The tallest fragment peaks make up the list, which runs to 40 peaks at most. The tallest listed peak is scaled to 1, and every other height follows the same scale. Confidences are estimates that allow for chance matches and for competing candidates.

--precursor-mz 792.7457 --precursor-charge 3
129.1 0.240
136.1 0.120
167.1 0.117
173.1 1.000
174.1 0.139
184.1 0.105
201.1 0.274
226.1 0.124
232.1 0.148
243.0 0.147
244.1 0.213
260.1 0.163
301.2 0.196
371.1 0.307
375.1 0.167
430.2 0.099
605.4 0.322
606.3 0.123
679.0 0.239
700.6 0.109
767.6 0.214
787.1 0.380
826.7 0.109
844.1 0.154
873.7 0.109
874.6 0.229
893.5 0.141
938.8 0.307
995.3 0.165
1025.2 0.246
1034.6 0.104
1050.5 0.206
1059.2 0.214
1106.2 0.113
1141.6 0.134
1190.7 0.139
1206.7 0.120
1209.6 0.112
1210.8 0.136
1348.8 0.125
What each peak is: y8 (1034.6), y13(2+) (767.6), y16(2+) +ENV (938.8), y17(2+) +L (995.3), y1-H2O (129.1), b3-NH3 (371.1), a2 (232.1), b2-NH3 or y2-NH3 (243.0), y2 or b2 (260.1), y18(2+) or b18(2+) (1059.2), prec-H2O(3+) (787.1)
Top hit: QMQLENVSVALEFLDRENIK (confidence 0.90)
Modifications: none | Molecular formula: C103H170N28O34S | Mass error: -0.1 ppm | Intensity explained: 31% | Bonds covered: 4 of 19 | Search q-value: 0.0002 | Observed mass: 2375.215 Da

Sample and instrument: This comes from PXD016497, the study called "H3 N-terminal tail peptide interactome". In terms of species, the sample is from Xenopus laevis. Protease used: trypsin. The instrument in this experiment was Orbitrap Fusion; ions were fragmented by HCD. MS2 resolution: low (0.5 m/z tolerance).